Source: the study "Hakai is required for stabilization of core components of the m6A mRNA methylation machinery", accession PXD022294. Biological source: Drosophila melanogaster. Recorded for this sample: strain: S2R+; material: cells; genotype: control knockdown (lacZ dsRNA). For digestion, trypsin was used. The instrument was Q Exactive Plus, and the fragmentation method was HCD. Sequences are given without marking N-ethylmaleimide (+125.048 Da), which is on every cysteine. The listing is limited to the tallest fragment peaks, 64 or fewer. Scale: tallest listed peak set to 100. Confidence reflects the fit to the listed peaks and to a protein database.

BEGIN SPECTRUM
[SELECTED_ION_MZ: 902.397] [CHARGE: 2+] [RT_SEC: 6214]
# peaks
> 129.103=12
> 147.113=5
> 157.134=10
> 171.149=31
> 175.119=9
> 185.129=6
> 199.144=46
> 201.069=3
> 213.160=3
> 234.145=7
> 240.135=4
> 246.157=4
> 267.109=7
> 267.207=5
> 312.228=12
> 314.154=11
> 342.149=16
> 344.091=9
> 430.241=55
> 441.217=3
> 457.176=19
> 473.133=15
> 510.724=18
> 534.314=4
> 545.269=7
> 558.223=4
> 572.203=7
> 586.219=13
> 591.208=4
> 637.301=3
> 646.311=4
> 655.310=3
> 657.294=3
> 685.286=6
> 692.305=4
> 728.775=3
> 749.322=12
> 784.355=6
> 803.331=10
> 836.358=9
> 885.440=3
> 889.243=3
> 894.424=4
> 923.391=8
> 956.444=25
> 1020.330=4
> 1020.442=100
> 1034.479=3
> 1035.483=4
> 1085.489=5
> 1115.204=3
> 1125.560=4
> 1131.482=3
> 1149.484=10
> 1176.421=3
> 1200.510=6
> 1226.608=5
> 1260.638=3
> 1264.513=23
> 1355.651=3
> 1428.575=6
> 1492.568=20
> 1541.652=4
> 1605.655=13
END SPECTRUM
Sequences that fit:
1) VVLCDEPSSGM[Oxidation]DPSAR	firm, 99%
Modifications: oxidation on M11
Elemental formula: C73H118N20O29S2
Bonds covered: 13 of 15
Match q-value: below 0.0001
Taxon: Drosophila melanogaster
Observed mass: 1802.779 Da
Residues whose order the peaks leave open: P13-S14
Marked peaks: a2 = 171.15; y1 = 175.12; b2 = 199.14; internal-VL = 213.16; y2 = 246.16; b3 = 312.23; internal-LC-CO = 314.15; internal-LC = 342.15; internal-CD = 344.09; y4 = 430.24; internal-VLC = 441.22; internal-LCD = 457.18; internal-CDE = 473.13; y10++ = 510.72; y5 = 545.27; internal-LCDE = 586.22; internal-PSSGM[Oxidation]D = 591.21; b5-H2O = 637.30; b5 = 655.31; y6 = 692.31; y7 = 749.32; b6 = 784.36; y14++ = 803.33; y8 = 836.36; y9 = 923.39; y10-CH4SO = 956.44; y10 = 1020.44; y11-CH4SO = 1085.49; y11-H2O = 1131.48; y11 = 1149.48; y12-CH4SO = 1200.51; y12 = 1264.51; y13-CH4SO = 1428.58; y13 = 1492.57; y14-CH4SO = 1541.65; y14 = 1605.66